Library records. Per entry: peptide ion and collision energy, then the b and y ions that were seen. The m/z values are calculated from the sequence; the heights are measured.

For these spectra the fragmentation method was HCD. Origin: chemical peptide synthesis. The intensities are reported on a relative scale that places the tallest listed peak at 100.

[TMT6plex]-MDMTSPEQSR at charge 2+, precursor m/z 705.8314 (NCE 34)
175.119 83 y1+
262.151 9 y2+
361.211 29 b1+
390.210 39 y3+
476.238 100 b2+
607.278 17 b3+
616.305 20 y5+
703.337 9 y6+
708.326 32 b4+
795.358 69 b5+
804.385 24 y7+
935.425 92 y8+
1021.453 54 b7+
1050.452 45 y9+
1149.512 8 b8+

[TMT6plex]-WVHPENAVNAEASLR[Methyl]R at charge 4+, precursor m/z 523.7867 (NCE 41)
175.119 27 y1+
273.180 1 y4++
308.698 19 y5++
326.692 11 b3++
345.236 2 y2+
373.219 2 y6++
375.218 2 b4++
408.738 6 y7++
416.250 89 b1+
439.740 7 b5++
465.759 13 y8++
480.923 3 y13+++
496.761 18 b6++
515.318 100 b2+
532.280 21 b7++
545.352 2 y4+
550.812 16 y10++
581.814 3 b8++
607.834 40 y11++
616.389 5 y5+
638.835 3 b9++
652.377 40 b3+
672.355 32 y12++
720.881 20 y13++
745.432 2 y6+
774.394 4 b12++
816.469 2 y7+
930.512 4 y8+
1029.580 1 y9+

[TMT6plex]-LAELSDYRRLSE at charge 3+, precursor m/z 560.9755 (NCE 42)
148.060 11 y1+
235.092 10 y2+
330.693 2 y5++
343.254 30 b1+
412.225 97 y6++
414.291 51 b2+
469.738 1 y7++
504.278 11 y4+
513.254 1 y8++
543.334 100 b3+
569.796 8 y9++
589.324 4 b8++
634.318 1 y10++
656.418 18 b4+
660.379 3 y5+
669.836 6 y11++
743.450 7 b5+
823.442 3 y6+
858.477 33 b6+

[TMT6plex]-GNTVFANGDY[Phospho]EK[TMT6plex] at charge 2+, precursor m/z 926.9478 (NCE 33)
287.192 17 b1+
376.276 81 y1+
401.235 32 b2+
502.282 72 b3+
505.318 14 y2+
601.351 100 b4+
748.419 42 b5+
819.456 42 b6+
863.375 10 y4+
920.396 43 y5+
933.499 28 b7+
990.521 6 b8+
1034.439 26 y6+
1252.545 34 y8+
1452.661 4 y10+
1477.620 8 b11+

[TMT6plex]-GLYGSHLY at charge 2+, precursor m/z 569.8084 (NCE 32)
182.081 3 y1+
295.165 11 y2+
400.276 5 b2+
422.729 100 b6++
432.224 5 y3+
479.271 22 b7++
563.339 6 b3+
620.361 15 b4+
707.393 69 b5+
844.451 12 b6+

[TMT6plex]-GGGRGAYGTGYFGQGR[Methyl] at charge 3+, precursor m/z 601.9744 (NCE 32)
189.135 48 y1+
246.156 9 y2+
279.172 48 b4++
287.192 5 b1+
289.656 5 y5++
307.682 9 b5++
343.201 9 b6++
371.188 6 y6++
374.215 9 y3+
399.698 2 y7++
401.235 5 b3+
424.732 16 b7++
431.236 53 y4+
450.222 3 y8++
453.243 9 b8++
503.767 16 b9++
532.278 52 b10++
578.305 75 y5+
613.809 100 b11++
687.344 49 b12++
702.344 3 y13++
715.854 37 b13++
741.368 19 y6+
759.366 5 y15++
779.884 62 b14++
798.389 44 y7+
808.394 100 b15++
899.437 16 y8+
956.458 35 y9+
1119.522 6 y10+

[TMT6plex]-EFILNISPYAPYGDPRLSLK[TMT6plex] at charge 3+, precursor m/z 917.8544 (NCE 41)
359.213 26 b1+
376.276 12 y1+
423.292 1 y5++
471.819 100 y6++
489.360 5 y2+
506.281 34 b2+
576.392 9 y3+
619.365 33 b3+
687.901 1 y10++
689.476 12 y4+
732.449 20 b4+
846.492 27 b5+
853.477 2 y13++
896.993 1 y14++
942.630 34 y6+
959.576 6 b6+
1046.608 5 b7+
1374.794 1 y10+

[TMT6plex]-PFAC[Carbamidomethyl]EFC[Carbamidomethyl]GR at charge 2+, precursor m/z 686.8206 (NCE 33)
175.119 58 y1+
232.140 19 y2+
392.171 11 y3+
474.291 48 b2+
539.240 69 y4+
545.328 44 b3+
668.282 9 y5+
705.359 40 b4+
828.313 27 y6+
834.402 100 b5+
899.350 34 y7+
981.470 50 b6+
1046.418 27 y8+
1141.501 13 b7+

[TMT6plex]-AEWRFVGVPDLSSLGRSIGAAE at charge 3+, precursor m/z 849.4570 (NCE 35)
148.060 16 y1+
219.098 20 y2+
301.207 8 b1+
347.156 3 y4+
386.719 18 b4++
430.250 31 b2+
460.253 5 b5++
509.787 4 b6++
538.298 23 b7++
587.832 31 b8++
616.329 4 b3+
636.359 4 b9++
686.857 4 y14++
693.872 100 b10++
703.373 3 y7+
750.414 9 b11++
760.395 11 y8+
772.430 1 b4+
793.930 8 b12++
837.446 8 b13++
873.479 5 y9+
893.988 3 b14++
922.499 3 b15++
960.511 8 y10+
1018.567 1 b6+
1047.543 15 y11+
1059.061 8 y20++
1075.589 3 b7+
1123.582 1 y21++
1160.627 32 y12+
1174.657 7 b8+
1275.654 4 y13+
1372.707 14 y14+

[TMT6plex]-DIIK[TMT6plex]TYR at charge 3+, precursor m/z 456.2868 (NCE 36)
175.119 100 y1+
338.182 9 y2+
345.197 50 b1+
398.748 7 y4++
439.230 9 y3+
455.290 11 y5++
458.281 47 b2+
464.815 81 b4++
511.832 63 y6++
515.339 54 b5++
571.365 17 b3+
596.871 37 b6++
796.488 3 y4+
909.572 2 y5+